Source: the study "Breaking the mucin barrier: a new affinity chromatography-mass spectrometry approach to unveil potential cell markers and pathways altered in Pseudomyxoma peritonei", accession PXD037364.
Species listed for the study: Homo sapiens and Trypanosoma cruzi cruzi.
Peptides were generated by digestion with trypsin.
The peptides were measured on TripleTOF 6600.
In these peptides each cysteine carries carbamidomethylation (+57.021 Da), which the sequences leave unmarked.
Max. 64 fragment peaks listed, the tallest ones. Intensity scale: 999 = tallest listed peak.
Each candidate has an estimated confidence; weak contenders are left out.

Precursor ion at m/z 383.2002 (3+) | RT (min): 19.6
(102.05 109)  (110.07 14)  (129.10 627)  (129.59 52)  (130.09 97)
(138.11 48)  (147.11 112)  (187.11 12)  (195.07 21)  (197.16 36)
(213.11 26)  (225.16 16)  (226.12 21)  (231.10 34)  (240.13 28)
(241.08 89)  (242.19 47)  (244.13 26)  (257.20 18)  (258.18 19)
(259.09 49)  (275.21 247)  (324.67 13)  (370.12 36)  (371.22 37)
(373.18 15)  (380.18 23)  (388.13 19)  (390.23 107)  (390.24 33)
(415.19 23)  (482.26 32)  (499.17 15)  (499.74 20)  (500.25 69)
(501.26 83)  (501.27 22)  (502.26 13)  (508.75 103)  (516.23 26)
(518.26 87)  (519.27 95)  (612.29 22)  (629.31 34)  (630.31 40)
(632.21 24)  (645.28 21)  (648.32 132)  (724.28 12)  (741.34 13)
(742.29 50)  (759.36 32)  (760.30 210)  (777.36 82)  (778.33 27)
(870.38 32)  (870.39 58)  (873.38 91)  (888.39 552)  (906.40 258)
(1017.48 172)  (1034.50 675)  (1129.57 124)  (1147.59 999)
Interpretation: LKEEEEDKK (very high)
PTMs: none
Formula: C48H82N12O20
Precursor mass error: +1.7 ppm
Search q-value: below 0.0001
Marked peaks: 147.11 is y1 | 275.21 is y2 | 138.11 is y2++ | 390.24 is y3 | 519.27 is y4 | 648.32 is y5 | 777.36 is y6 | 906.40 is y7 | 1034.50 is y8 | 242.19 is b2 | 629.31 is b5 | 873.38 is b7 | 129.10 is y1-H2O | 257.20 is y2-H2O | 258.18 is y2-NH3 | 129.59 is y2-NH3++ | 187.11 is y3-NH3++ | 501.26 is y4-H2O | 630.31 is y5-H2O | 759.36 is y6-H2O | 888.39 is y7-H2O | 508.75 is y8-H2O++ | 225.16 is b2-NH3 | 482.26 is b4-H2O | 1147.59 is precursor | 231.10 is internal-EE-CO | 241.08 is internal-EE-H2O | 244.13 is internal-DK | 259.09 is internal-EE | 370.12 is internal-EEE-H2O | 388.13 is internal-EEE | 516.23 is internal-KEEE | 102.05 is imm(E)